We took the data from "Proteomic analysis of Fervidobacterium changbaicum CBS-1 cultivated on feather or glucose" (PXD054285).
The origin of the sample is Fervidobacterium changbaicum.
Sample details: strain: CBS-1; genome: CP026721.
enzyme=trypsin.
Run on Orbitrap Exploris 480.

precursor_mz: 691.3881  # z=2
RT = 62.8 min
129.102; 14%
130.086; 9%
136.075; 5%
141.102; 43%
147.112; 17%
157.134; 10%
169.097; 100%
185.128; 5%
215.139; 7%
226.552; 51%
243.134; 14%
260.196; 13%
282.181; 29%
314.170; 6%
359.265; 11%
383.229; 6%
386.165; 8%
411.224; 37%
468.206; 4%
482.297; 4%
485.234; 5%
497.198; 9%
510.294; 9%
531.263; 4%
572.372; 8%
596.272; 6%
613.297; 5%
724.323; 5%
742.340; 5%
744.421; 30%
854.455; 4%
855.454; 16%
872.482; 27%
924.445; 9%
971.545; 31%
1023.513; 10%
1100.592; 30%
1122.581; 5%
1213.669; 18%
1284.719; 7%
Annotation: [(147.11, "y1"), (260.20, "y2"), (359.27, "y3"), (572.37, "y5"), (744.42, "y7"), (872.48, "y8"), (971.55, "y9"), (1100.59, "y10"), (1213.67, "y11"), (1284.72, "y12"), (169.10, "b2"), (282.18, "b3"), (411.22, "b4"), (510.29, "b5"), (924.45, "b9"), (1023.51, "b10"), (1122.58, "b11"), (129.10, "y1-H2O"), (130.09, "y1-NH3"), (855.45, "y8-NH3"), (141.10, "a2"), (383.23, "a4"), (482.30, "a5"), (157.13, "int(AI-CO)"), (185.13, "int(AI)"), (215.14, "int(IE-CO)"), (243.13, "int(IE)"), (314.17, "int(AIE)"), (386.17, "int(GDNV)")]
Hits:
1. PAIEVQGDNVVIK - 99%
Modifications: none; Elemental formula: C61H104N16O20; Calculated mass: 1380.7613 Da; Precursor error: +0.3 ppm; Share of listed intensity explained: 84%; Backbone bonds with an ion: 11 of 12; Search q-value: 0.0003; Precursor neutral mass: 1380.762 Da